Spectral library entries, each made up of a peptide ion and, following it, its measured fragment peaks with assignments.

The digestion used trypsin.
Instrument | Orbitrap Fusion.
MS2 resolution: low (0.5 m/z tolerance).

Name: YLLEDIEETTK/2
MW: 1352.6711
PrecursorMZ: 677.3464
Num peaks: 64
243.21 3
249.21 37 a_2
250.18 5
277.19 32 b_2
278.19 6
349.26 5 y_3
390.26 10 b_3
478.30 11 y_4
491.29 3 a_4
519.34 10 b_4
539.47 20 y_9^2
540.66 13
541.38 8
567.04 5
595.84 4 y_10^2
607.33 24 y_5
608.33 6 y_5 isotope
616.39 5 b_5-H2O
631.44 4
634.32 9 b_5
635.39 11
642.31 3
643.42 45
648.51 3
650.61 4
651.25 3
651.97 8
656.32 3
659.44 14
660.39 8
662.24 3
666.29 9
668.48 15 precursor-H2O^2
669.43 5
720.42 13 y_6
721.39 5 y_6 isotope
724.34 7
724.99 7
729.38 3 b_6-H2O
747.40 8 b_6
774.89 15
775.52 17
803.92 3
822.60 4
831.72 27
835.45 40 y_7
836.45 15 y_7 isotope
837.50 5
876.50 6 b_7
877.43 3 b_7 isotope
886.86 4
887.60 4
895.95 16
896.56 20
946.46 3 y_8-H2O
952.93 3
964.51 50 y_8
965.46 21 y_8 isotope
966.47 8
1005.49 3 b_8
1077.56 100 y_9
1078.53 38 y_9 isotope
1079.53 16
1190.62 4 y_10
Certainty: very high, 99%